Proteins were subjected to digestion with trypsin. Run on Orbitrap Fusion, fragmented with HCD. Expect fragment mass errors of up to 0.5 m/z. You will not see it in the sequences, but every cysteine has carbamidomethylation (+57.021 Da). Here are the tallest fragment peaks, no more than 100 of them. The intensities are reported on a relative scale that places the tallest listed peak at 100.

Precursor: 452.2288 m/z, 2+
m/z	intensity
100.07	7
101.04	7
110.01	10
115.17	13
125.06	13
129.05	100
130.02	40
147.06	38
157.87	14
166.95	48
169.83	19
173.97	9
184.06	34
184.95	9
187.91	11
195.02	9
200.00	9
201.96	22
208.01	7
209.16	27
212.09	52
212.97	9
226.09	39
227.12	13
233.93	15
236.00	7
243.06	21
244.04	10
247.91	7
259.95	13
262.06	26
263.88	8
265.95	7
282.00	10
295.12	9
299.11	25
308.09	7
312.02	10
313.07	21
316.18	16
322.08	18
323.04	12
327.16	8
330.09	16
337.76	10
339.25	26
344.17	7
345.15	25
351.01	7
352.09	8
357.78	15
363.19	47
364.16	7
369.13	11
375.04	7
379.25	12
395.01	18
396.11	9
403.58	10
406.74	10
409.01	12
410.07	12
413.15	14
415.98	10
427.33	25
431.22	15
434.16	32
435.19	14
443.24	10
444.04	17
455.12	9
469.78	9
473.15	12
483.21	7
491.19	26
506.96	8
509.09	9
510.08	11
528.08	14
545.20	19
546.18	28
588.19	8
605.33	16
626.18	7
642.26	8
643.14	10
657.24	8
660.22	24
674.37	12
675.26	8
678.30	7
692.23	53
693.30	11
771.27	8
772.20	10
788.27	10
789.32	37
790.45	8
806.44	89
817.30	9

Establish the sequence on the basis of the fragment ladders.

The 2+ precursor at m/z 452.2288 corresponds to a neutral mass of 902.443 Da.

The y ladder begins at 19.018 (water plus a proton) and is read from the C-terminus:
y1 147.06: +128.04 = K/Q
y2 262.06: +115.00 = D
y3 363.19: +101.13 = T
y4 491.19: +128.00 = K/Q
y5 605.33: +114.14 = N
y6 692.23: +86.90 = S
y7 806.44: +114.21 = N
The gap from the last y ion to the whole peptide (MH+) is 97.01, which corresponds to P

b ladder from the N-terminus, baseline proton = 1.007:
b2 212.09: +211.08 = a gap, perhaps N + P
b3 299.11: +87.02 = S
b4 413.15: +114.04 = N
b6 642.26: +229.11 = a gap, perhaps D + N, or K/Q + T
Last b ion to whole peptide (MH+, less water): 243.18 = a gap, perhaps D + K/Q, or E + N, or G + W, or R + S

The matched peptide is PNSNKTDK, calculated mass 902.446 Da. The steps do not tell K from Q, so the letters chosen there are not shown by the ladders.

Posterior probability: 99%
Annotated peaks: y1-H2O 129.05, y1 147.06, a2 184.06, b2-NH3 195.02, b2 212.09, y2 262.06, b3-NH3 282.00, b3 299.11, y3-H2O 345.15, y3 363.19, y3+i 364.16, b4 413.15, p-H2O(2+) 443.24, y4 491.19, y5 605.33, b6 642.26, y6 692.23, y6+i 693.30, y7 806.44